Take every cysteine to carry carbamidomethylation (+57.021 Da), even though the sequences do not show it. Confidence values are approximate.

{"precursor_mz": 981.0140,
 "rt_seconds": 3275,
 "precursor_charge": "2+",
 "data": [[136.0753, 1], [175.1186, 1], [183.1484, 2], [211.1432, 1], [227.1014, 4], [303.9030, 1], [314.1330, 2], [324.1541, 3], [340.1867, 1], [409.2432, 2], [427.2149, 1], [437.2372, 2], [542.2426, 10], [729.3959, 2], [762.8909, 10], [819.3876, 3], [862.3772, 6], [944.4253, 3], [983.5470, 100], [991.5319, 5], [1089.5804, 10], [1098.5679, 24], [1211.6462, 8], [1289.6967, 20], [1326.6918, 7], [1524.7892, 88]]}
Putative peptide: PEPLPTDLDPEIENLIR (confidence 99%)
Matched intensity: 84%; From protein: GMP phosphodiesterase delta subunit domain-containing protein (PPAR00522_LOCUS244, A0A7S0UIK8); Residues: 60-76; Precursor neutral mass: 1960.013 Da; Termini: one end was not made by the enzyme
Ions assigned:
983.5470: y8
1524.7892: y13
1098.5679: y9
762.8909: y13++
542.2426: int(PTDLD)
1211.6462: y10
1326.6918: y11
227.1014: b2
324.1541: b3
183.1484: int(PL-CO)
437.2372: b4
314.1330: int(PTD)
409.2432: a4
211.1432: int(PL)
175.1186: y1
427.2149: int(LPTD)
340.1867: int(EPL)

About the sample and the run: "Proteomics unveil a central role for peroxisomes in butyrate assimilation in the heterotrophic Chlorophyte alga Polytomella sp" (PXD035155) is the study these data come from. Sampled organism(s): Polytomella sp. SAG 198.80. Sample conditions: strain: SAG 198.80; material: cells; medium: HAP medium with acetate (1 gC/L); time: exponential growth phase. Enzymatic digestion was performed using trypsin. For these measurements the instrument was Q Exactive HF.